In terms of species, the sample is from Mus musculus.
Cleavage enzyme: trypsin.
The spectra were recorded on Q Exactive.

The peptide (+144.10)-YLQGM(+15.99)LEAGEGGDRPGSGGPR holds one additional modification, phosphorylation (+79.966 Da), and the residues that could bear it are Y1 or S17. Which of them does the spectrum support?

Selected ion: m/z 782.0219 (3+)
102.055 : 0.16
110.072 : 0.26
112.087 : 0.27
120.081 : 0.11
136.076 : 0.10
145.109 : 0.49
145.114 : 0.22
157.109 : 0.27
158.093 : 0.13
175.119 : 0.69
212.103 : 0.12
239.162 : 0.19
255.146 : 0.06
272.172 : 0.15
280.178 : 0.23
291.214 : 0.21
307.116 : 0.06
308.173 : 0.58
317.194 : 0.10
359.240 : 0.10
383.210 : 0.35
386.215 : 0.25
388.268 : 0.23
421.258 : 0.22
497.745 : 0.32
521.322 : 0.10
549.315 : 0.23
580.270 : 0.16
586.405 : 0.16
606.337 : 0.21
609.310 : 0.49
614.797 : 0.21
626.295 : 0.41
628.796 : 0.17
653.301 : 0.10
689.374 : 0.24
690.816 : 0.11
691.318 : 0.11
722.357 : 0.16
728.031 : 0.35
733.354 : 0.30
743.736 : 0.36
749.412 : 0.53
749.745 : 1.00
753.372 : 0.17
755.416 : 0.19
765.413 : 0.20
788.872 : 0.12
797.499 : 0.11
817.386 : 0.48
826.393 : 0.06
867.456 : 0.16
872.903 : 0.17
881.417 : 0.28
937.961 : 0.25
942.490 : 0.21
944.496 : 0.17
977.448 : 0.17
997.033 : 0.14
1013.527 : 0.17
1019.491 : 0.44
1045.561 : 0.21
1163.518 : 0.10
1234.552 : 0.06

(+144.10)-YLQGM(+15.99)LEAGEGGDRPGS(+79.97)GGPR, modified at S17. Modification at S17 explains b1 at 308.173, b2 at 421.258 and b3 at 549.315; modification at Y1 does not.

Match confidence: 99%
Matched peaks: Imm-E 102.055, Imm-R-NH3 112.087, Imm-Y 136.076, intact tag 145.109, y1-H2O 157.109, y1-NH3 158.093, y1 175.119, GGP internal 212.103, y2-NH3 255.146, y2 272.172, a1 280.178, b1 308.173, y8-H3PO4^2 383.210, y4 386.215, b2 421.258, y11-H3PO4^2 497.745, a3 521.322, b3 549.315, b4 606.337, y7-H3PO4 609.310, y14-H3PO4^2 626.295, b5-CH4SO 689.374, y15-H3PO4^2 690.816, y15-H3PO4^2+i 691.318, b5 753.372, y8-H3PO4 765.413